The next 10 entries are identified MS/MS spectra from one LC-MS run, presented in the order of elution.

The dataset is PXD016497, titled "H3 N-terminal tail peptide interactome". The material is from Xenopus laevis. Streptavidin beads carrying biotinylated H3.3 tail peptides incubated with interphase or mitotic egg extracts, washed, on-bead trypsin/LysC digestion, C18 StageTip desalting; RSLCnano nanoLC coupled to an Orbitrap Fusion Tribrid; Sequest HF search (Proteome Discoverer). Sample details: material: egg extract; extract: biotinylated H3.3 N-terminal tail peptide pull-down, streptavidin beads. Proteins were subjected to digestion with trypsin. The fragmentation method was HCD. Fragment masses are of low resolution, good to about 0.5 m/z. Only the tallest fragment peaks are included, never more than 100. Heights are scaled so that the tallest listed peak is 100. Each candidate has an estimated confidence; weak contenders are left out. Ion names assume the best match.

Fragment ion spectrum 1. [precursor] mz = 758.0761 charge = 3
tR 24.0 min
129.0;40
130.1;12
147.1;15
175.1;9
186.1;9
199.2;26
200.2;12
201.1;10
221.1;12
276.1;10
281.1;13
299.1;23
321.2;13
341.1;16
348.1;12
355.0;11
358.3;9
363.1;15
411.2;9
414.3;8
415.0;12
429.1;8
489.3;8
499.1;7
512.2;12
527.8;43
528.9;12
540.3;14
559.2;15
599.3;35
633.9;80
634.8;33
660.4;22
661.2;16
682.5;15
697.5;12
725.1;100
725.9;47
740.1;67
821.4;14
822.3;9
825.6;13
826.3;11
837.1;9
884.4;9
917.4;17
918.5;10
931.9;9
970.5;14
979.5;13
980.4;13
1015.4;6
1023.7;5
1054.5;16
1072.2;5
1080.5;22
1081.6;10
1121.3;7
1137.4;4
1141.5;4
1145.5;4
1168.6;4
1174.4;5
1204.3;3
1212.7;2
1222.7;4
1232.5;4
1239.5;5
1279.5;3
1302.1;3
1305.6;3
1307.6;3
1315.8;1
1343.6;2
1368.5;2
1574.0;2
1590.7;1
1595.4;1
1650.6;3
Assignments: 129.0 is y1-H2O, 147.1 is y1, 199.2 is a2, 411.2 is b8(2+) or y8(2+), 540.3 is b11(2+), 821.4 is y8 or b8, 884.4 is b18(2+), 979.5 is y10, 1023.7 is y21(2+), 1054.5 is b22-H2O(2+), 1080.5 is y11, 1081.6 is y11 iso1, 1307.6 is y13
What it could be:
  LLGKPPSQGSNLTSATTNSVATK, high

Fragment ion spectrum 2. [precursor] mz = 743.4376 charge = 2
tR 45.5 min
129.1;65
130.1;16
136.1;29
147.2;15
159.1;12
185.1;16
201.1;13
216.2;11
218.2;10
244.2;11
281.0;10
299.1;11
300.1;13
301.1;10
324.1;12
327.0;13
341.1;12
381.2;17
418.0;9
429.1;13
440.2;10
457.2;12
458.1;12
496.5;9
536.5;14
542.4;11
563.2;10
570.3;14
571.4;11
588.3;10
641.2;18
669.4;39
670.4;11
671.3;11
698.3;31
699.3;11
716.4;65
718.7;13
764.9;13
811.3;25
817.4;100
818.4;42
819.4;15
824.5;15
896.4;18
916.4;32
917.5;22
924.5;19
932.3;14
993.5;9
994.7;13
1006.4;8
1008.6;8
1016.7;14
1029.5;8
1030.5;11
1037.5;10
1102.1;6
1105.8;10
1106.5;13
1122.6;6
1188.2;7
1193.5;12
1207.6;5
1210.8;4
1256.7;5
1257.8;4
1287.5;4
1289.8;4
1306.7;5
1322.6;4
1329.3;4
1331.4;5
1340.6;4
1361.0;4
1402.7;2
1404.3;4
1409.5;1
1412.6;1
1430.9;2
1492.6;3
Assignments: 129.1 is y1-H2O, 136.1 is immonium Y, 147.2 is y1, 201.1 is y2-NH3, 218.2 is y2, 327.0 is b3-NH3, 381.2 is y3, 440.2 is b4-NH3, 457.2 is b4, 542.4 is a5, 570.3 is b5, 669.4 is b6, 670.4 is b6 iso1, 817.4 is y7, 818.4 is y7 iso1, 916.4 is y8, 917.5 is y8 iso1, 1029.5 is y9, 1105.8 is b10, 1256.7 is y11, 1257.8 is y11 iso1, 1340.6 is y12-NH3
What it could be:
  KTNLIVPPEIYAK, very high

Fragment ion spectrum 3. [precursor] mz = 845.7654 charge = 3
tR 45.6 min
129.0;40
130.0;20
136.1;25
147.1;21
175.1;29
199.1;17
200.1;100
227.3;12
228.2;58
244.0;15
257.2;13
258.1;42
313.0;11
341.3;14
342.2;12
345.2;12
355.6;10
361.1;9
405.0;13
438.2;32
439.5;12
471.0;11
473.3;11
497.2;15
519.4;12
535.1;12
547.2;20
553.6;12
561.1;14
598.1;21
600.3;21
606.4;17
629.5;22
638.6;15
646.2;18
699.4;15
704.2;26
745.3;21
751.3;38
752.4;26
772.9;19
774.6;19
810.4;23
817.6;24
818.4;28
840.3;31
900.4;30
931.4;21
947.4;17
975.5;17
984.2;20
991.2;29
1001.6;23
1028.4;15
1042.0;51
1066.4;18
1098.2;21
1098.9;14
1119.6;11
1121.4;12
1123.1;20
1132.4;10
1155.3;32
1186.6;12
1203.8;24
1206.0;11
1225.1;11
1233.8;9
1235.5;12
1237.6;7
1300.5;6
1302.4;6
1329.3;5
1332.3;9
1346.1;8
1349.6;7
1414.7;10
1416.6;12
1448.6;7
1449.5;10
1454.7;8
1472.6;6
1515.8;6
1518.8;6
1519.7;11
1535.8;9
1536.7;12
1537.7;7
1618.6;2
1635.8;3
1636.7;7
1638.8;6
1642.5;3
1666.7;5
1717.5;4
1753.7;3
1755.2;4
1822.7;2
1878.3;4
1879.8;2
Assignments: 175.1 is y1, 200.1 is a2, 228.2 is b2, 341.3 is b3, 600.3 is y5-NH3, 704.2 is y6, 818.4 is y15(2+), 947.4 is y8, 991.2 is y18(2+), 1098.2 is y20(2+), 1119.6 is y10, 1233.8 is y11, 1302.4 is b12, 1416.6 is b13, 1448.6 is y13, 1518.8 is y14-NH3, 1535.8 is y14, 1879.8 is y17
What it could be:
  NILITTNMVSSQNTANESNSLKR, very high

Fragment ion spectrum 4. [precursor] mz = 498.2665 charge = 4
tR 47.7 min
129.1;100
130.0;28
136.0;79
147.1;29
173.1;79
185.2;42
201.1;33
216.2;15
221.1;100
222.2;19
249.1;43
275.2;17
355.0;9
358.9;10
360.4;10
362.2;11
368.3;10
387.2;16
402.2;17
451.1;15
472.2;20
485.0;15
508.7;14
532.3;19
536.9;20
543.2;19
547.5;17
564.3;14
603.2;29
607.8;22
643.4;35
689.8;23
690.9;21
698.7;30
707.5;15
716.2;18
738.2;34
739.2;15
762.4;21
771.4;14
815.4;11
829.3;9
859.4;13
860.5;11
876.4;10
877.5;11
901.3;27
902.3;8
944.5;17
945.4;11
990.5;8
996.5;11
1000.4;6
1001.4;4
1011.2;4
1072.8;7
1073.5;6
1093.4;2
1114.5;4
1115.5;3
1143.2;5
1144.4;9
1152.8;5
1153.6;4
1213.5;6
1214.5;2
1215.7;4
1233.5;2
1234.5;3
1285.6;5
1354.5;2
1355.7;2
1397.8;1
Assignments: 129.1 is y1-H2O, 147.1 is y1, 221.1 is a2, 249.1 is b2, 275.2 is y2, 362.2 is b3, 387.2 is y3-NH3, 472.2 is y12(3+), 607.8 is y10(2+), 643.4 is y11(2+), 707.5 is y12(2+), 762.4 is y13-H2O(2+), 771.4 is y13(2+), 815.4 is y14(2+), 859.4 is y7, 996.5 is y8, 1114.5 is b10-NH3, 1115.5 is b10-NH3 iso1, 1285.6 is y11
What it could be:
  TFISQQAAFHIDLNEKK, very high

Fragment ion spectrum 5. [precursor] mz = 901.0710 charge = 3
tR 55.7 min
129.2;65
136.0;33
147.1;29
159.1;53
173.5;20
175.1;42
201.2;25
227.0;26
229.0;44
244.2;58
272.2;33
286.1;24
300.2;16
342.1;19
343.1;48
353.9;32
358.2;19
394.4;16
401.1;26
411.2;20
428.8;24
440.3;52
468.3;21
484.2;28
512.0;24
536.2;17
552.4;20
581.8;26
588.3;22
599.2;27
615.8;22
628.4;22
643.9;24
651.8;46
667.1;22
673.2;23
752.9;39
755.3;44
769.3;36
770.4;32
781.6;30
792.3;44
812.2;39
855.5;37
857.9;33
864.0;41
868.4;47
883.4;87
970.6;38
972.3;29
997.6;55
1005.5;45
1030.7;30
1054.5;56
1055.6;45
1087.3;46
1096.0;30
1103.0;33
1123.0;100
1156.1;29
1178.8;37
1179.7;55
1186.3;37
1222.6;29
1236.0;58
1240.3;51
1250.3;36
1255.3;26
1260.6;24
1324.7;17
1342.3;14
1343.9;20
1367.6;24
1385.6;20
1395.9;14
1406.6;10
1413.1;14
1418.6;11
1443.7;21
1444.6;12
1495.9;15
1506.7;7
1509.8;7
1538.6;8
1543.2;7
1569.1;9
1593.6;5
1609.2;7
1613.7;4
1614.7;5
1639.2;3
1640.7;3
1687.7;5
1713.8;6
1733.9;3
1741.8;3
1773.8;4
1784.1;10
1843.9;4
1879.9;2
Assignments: 147.1 is a2, 159.1 is immonium W, 175.1 is y1, 272.2 is y2, 343.1 is y3, 440.3 is y4, 536.2 is y5-H2O, 673.2 is b7-H2O, 755.3 is y7, 864.0 is y17(2+), 883.4 is y9, 997.6 is y10, 1030.7 is b21(2+), 1054.5 is y11, 1055.6 is y11 iso1, 1179.7 is b24(2+), 1222.6 is y12-H2O, 1240.3 is y12, 1255.3 is y25-H2O(2+) or b26-H2O(2+), 1367.6 is y14-NH3, 1443.7 is b15-H2O, 1444.6 is b15-H2O iso1, 1687.7 is b17-NH3
What it could be:
  SSSGWGEVGQNEVGSWGNGANSNPAPR, high

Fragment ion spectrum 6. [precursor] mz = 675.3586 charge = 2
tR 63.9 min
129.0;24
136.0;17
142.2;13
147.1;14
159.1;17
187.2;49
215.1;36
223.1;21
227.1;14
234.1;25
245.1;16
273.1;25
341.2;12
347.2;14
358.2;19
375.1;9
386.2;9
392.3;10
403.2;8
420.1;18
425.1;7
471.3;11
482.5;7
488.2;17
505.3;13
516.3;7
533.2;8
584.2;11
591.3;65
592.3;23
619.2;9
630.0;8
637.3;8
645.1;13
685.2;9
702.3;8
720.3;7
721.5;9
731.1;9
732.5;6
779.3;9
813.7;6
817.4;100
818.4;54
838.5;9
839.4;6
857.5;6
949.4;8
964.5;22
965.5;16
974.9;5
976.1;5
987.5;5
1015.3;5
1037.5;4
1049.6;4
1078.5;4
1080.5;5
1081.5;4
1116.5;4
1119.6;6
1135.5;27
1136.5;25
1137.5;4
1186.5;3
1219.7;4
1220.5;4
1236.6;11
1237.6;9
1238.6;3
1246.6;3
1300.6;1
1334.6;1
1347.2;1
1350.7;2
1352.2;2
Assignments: 129.0 is y1-H2O, 147.1 is y1, 187.2 is a2, 215.1 is b2, 234.1 is y2, 347.2 is y3, 358.2 is a4, 386.2 is b4, 505.3 is a5, 516.3 is b5-NH3, 533.2 is b5, 591.3 is y5, 592.3 is y5 iso1, 720.3 is y6, 817.4 is y7, 818.4 is y7 iso1, 838.5 is b8-H2O, 964.5 is y8, 965.5 is y8 iso1, 1078.5 is y9, 1116.5 is b10, 1135.5 is y10, 1186.5 is b11-NH3, 1219.7 is y11-NH3, 1220.5 is y11-NH3 iso1, 1236.6 is y11, 1237.6 is y11 iso1
What it could be:
  ITGNFPEPFLSK, very high

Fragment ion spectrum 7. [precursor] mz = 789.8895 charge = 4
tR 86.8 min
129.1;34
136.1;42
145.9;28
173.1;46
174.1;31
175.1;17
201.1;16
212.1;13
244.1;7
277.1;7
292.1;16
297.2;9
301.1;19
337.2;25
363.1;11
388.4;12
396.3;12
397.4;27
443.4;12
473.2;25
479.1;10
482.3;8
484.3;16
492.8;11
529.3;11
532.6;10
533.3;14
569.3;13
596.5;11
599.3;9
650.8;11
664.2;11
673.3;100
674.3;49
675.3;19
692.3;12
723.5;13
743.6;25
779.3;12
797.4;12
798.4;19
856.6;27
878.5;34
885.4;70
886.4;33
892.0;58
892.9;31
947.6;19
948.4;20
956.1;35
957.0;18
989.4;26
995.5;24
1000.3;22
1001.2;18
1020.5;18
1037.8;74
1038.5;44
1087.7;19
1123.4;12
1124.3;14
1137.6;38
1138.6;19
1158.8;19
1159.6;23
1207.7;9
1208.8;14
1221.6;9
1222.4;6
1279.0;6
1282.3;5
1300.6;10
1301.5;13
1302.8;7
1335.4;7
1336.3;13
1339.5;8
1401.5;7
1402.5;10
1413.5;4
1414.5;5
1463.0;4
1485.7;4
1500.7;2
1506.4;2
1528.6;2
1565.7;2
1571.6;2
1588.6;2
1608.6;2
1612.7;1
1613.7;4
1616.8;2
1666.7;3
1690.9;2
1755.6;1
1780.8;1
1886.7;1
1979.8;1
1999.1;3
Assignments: 136.1 is immonium Y, 145.9 is a1, 337.2 is y6(2+), 443.4 is y8(2+), 492.8 is b9(2+), 569.3 is y10(2+), 650.8 is y11(2+), 673.3 is y6, 674.3 is y6 iso1, 692.3 is y18(3+), 723.5 is b13(2+), 856.6 is y15(2+), 885.4 is y8, 886.4 is y8 iso1, 892.0 is y16(2+), 956.1 is y17(2+), 995.5 is y27(3+), 1000.3 is y9, 1037.8 is y18(2+), 1137.6 is y20(2+) or y10, 1300.6 is y11, 1335.4 is y24(2+), 1413.5 is y12, 1612.7 is y14
What it could be:
  [Acetyl]-MEGKPGLQTVYQAVQALYHDPDPSGKER, very high

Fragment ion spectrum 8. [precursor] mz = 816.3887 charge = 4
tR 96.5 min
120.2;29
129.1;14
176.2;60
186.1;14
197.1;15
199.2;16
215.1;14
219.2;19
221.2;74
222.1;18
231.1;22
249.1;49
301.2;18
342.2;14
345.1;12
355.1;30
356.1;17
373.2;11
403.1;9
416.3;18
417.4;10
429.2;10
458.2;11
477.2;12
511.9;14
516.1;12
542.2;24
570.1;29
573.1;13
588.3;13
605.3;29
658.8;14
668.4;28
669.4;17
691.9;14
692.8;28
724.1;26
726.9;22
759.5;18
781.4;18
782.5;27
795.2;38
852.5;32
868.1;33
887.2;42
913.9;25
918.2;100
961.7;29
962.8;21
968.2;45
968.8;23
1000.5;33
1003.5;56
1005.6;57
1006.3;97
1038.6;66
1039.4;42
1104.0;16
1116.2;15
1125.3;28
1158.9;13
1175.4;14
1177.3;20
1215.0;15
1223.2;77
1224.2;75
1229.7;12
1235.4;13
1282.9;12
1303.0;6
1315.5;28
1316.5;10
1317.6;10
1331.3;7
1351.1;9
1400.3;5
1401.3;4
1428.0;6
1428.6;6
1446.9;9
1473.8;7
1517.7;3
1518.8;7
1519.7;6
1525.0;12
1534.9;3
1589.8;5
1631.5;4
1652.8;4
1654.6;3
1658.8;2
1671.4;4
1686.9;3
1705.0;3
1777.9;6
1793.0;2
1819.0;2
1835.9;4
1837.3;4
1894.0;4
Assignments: 129.1 is y1-H2O, 221.2 is a2, 231.1 is b2-H2O, 249.1 is b2, 416.3 is y3, 458.2 is b8(2+), 477.2 is b4, 668.4 is y5, 724.1 is y11(2+), 759.5 is y12(2+), 781.4 is y6, 795.2 is y13(2+), 852.5 is y14(2+), 918.2 is y15(2+), 968.2 is y25(3+), 1005.6 is y26(3+), 1104.0 is b20(2+), 1116.2 is y19-H2O(2+), 1125.3 is y19(2+), 1223.2 is y21(2+), 1315.5 is b12, 1316.5 is b12 iso1, 1428.6 is b13, 1446.9 is y11, 1517.7 is y12, 1686.9 is y14-NH3
What it could be:
  FTLDCTHPVEDGIMDAANFEQFLHDRIK, very high

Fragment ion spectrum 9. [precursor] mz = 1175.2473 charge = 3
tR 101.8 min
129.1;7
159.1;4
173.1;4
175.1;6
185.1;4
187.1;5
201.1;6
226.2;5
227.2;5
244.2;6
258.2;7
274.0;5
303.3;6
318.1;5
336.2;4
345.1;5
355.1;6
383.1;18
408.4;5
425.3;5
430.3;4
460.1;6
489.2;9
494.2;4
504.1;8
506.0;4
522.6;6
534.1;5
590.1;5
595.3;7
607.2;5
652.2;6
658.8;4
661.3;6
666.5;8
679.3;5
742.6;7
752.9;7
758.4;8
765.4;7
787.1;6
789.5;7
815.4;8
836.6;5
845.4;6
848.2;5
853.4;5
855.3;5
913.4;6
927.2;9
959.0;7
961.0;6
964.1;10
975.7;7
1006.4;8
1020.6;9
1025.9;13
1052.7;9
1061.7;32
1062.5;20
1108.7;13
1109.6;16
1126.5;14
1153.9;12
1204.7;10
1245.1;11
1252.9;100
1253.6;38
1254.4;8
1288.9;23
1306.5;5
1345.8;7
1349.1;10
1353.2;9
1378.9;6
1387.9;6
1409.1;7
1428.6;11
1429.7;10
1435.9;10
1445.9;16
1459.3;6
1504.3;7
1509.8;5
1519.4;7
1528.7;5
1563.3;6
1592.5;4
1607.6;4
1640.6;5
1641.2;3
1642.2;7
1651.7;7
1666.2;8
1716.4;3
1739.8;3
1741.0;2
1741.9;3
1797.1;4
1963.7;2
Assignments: 175.1 is y1, 187.1 is a2, 303.3 is y2, 408.4 is y6(2+), 489.2 is b5-NH3, 661.3 is y5-NH3, 815.4 is y6, 836.6 is b17(2+), 913.4 is y7-NH3, 927.2 is y15(2+), 964.1 is y26(3+), 1020.6 is b10, 1025.9 is y28(3+), 1052.7 is y18-H2O(2+), 1061.7 is y18(2+), 1126.5 is y19(2+), 1252.9 is y22(2+), 1428.6 is y11, 1429.7 is y11 iso1
What it could be:
  ITFSGEADQAPGVEPGDIVLVLQEQDHEVFQR, high

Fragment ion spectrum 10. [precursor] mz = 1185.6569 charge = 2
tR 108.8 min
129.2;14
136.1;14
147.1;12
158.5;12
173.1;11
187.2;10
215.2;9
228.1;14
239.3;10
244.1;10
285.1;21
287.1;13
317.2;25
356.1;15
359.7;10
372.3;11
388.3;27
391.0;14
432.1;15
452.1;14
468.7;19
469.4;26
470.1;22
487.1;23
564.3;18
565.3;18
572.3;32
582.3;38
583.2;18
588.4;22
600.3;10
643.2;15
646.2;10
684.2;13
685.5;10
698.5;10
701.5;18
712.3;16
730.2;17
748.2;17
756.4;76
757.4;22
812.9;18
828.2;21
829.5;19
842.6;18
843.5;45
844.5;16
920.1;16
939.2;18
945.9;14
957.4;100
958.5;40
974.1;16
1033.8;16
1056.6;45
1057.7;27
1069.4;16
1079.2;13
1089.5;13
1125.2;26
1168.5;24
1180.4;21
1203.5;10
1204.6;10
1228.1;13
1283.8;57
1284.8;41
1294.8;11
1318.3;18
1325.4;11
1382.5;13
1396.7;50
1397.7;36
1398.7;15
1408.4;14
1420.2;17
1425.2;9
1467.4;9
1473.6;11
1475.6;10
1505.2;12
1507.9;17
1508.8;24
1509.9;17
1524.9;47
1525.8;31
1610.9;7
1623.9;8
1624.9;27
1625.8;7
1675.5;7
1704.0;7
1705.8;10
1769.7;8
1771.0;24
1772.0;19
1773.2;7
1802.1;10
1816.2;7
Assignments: 147.1 is y1, 173.1 is a2, 317.2 is y3, 388.3 is y4, 487.1 is b5, 572.3 is a6, 582.3 is b6-H2O, 588.4 is y6, 600.3 is b6, 756.4 is y8, 757.4 is y8 iso1, 843.5 is y9, 844.5 is y9 iso1, 957.4 is y10 or b9-NH3, 1056.6 is y11, 1057.7 is y11 iso1, 1283.8 is y13, 1284.8 is y13 iso1, 1396.7 is y14, 1397.7 is y14 iso1, 1507.9 is y15-NH3, 1524.9 is y15, 1525.8 is y15 iso1, 1623.9 is y16, 1771.0 is y17, 1772.0 is y17 iso1
What it could be:
  SIDNGIFVQLVQVNSPASLAGLK, very high